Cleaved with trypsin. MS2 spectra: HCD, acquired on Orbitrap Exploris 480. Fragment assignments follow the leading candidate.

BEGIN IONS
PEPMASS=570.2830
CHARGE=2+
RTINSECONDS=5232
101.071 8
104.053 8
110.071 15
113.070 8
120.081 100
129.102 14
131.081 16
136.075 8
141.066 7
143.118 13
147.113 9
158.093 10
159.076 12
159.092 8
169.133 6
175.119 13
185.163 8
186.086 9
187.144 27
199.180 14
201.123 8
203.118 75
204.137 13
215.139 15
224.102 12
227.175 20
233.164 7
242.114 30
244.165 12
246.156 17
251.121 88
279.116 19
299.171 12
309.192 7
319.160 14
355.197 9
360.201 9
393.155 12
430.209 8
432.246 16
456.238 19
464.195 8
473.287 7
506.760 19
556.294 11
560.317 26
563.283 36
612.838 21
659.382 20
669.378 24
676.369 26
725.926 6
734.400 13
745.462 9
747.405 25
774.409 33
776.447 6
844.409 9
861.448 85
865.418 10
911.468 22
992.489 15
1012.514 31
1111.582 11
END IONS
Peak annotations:
| m/z | ion |
|---|---|
| 147.113 | y_1 |
| 319.160 | y_3 |
| 432.246 | y_4 |
| 563.283 | y_5 |
| 676.369 | y_6 |
| 747.405 | y_7 |
| 861.448 | y_8 |
| 992.489 | y_9 |
| 279.116 | b_2 |
| 393.155 | b_3 |
| 464.195 | b_4 |
| 129.102 | y_1-H2O |
| 251.121 | a_2 |
| 158.093 | internal NA-CO |
| 186.086 | internal NA |
| 299.171 | internal NAI |
| 430.209 | internal MNAI |
| 104.053 | immonium M |
| 120.081 | immonium F |
Likeliest peptide: FMNAIMLDGK - firm, 99%
PTMs: none | Cleavages seen: 8 of 9 | Observed mass: 1138.551 Da | Order taken from the database: D8-G9
Likely co-fragmented peptide: GTTLLLVTHDVSLANR (3+, m/z 570.66): b_2 159.076, y_1 175.119, y_3 360.201, y_5 560.317, y_6 659.382, y_7 774.409, y_8 911.468, y_9 1012.514, y_10 1111.582